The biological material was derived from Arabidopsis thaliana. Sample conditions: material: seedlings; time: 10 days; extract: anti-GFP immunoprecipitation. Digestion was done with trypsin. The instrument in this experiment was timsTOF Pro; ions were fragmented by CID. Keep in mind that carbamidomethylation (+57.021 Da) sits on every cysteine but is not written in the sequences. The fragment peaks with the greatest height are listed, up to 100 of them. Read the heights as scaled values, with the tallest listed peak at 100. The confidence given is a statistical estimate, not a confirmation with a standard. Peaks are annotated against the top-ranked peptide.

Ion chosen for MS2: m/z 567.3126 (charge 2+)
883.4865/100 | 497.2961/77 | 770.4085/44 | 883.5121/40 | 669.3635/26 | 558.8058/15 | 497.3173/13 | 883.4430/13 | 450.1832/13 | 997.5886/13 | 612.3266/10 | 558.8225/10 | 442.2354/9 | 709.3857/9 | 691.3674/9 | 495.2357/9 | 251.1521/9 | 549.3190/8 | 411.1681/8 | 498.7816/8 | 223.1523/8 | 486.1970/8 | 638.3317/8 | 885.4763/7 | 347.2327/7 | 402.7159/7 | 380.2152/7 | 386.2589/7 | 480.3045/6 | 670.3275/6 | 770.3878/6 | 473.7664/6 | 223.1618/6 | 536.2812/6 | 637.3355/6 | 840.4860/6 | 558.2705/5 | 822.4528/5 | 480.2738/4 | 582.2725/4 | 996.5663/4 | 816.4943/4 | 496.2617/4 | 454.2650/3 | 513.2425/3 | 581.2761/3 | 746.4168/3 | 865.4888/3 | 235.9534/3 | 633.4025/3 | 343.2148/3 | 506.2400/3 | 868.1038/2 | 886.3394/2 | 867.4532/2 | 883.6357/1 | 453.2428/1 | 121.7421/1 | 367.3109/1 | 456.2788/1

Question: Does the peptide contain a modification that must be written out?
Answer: No, nothing to report.

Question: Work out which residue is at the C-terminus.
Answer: Residue: arginine (R).

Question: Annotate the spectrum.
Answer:
y8 883.4865
y4 497.2961
p-NH3++ 558.8058
y5 612.3266
y8++ 442.2354
b2 251.1521
internal TGDH 411.1681
y9++ 498.7816
a2 223.1523
y7 770.3878
b6 637.3355
y4-NH3 480.2738
y9 996.5663
y3-NH3 343.2148

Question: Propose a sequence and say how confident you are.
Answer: HILTGDHGKR 95%

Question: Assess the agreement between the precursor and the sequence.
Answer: The error is +0.4 ppm, given a calculated m/z of 567.3123.

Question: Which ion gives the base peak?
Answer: The signal at m/z 883.4865 corresponds to y8, namely the last 8 residues (LTGDHGKR), charge 1+.